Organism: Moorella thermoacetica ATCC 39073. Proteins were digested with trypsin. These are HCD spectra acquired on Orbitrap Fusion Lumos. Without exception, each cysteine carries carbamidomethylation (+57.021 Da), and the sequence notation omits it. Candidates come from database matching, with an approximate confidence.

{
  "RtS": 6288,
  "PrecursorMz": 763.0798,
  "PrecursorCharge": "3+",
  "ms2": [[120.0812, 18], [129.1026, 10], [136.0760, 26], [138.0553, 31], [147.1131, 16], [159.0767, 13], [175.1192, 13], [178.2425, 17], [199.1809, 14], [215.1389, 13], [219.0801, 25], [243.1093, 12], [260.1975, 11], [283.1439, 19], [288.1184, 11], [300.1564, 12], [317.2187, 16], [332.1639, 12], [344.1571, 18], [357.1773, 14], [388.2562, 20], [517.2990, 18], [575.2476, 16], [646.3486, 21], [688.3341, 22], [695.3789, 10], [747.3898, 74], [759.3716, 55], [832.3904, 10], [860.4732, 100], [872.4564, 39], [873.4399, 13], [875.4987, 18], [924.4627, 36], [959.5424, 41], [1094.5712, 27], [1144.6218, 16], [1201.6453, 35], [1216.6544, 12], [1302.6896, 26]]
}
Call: AM(+15.99)LQDIAILTGGQVITEEAGLK, almost certain
PTMs: oxidation on M2
Theoretical neutral mass: 2286.2141 Da
Precursor mass error: +1.5 ppm
Backbone bonds with an ion: 17 of 21
Measured neutral mass: 2286.218 Da
Order not fixed by the main ion series: A1-M2, Q4-D5, G12-Q13, T16-E17
Peaks accounted for: 129.1026 is y1-18, 147.1131 is y1, 159.0767 is internal TG, 215.1389 is internal LT, 219.0801 is b2, 243.1093 is internal GGQ, 260.1975 is y2, 300.1564 is internal DIA, 317.2187 is y3, 332.1639 is b3, 344.1571 is internal TGGQ, 357.1773 is internal LQD, 388.2562 is y4, 517.2990 is y5, 575.2476 is b5, 688.3341 is b6, 747.3898 is y7, 759.3716 is b7, 860.4732 is y8, 872.4564 is b8, 959.5424 is y9, 1144.6218 is y11, 1201.6453 is y12, 1302.6896 is y13